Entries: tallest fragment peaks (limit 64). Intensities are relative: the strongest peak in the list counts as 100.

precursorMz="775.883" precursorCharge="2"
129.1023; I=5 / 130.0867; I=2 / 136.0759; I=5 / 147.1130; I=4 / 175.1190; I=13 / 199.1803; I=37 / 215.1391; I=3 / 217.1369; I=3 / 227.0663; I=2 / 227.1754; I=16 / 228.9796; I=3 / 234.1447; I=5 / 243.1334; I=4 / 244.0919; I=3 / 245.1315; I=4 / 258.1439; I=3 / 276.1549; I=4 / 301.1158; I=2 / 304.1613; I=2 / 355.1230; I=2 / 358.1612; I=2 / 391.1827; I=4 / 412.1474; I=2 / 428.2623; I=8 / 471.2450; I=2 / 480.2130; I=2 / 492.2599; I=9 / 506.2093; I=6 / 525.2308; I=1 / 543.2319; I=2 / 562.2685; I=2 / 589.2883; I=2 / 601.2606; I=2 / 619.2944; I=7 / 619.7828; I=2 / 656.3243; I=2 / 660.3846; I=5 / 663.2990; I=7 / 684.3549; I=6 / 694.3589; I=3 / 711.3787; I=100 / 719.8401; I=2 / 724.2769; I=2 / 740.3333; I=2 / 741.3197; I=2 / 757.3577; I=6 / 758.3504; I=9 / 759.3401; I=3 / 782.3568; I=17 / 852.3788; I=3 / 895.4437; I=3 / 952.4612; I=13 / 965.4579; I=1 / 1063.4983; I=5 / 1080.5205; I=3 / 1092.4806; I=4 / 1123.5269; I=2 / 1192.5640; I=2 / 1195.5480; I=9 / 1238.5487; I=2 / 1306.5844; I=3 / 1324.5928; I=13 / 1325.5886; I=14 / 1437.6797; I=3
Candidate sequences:
1) ILEDQGIYLDDEK (0.99)
PTMs: none
Monoisotopic mass: 1549.7512 Da
Intensity explained: 44%
Measured neutral mass: 1549.751 Da
What each peak is: y_1-H2O (129.1023), y_1-NH3 (130.0867), imm. Y (136.0759), y_1 (147.1130), a_2 (199.1803), b_2 (227.1754), y_2-H2O (258.1439), y_2 (276.1549), DQG internal (301.1158), LED internal (358.1612), y_3 (391.1827), b_4 (471.2450), y_4 (506.2093), y_5 (619.2944), b_6 (656.3243), y_6 (782.3568), y_7 (895.4437), y_8 (952.4612), y_9-NH3 (1063.4983), y_9 (1080.5205), y_10 (1195.5480), y_11-H2O (1306.5844), y_11 (1324.5928), y_11 iso1 (1325.5886), y_12 (1437.6797)

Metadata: Sample conditions: organism: Metallosphaera javensis; material: whole cells; treatment: none (host monoculture). Digestion was done with trypsin. Tandem mass spectra were obtained on Orbitrap Exploris 480 by means of HCD fragmentation.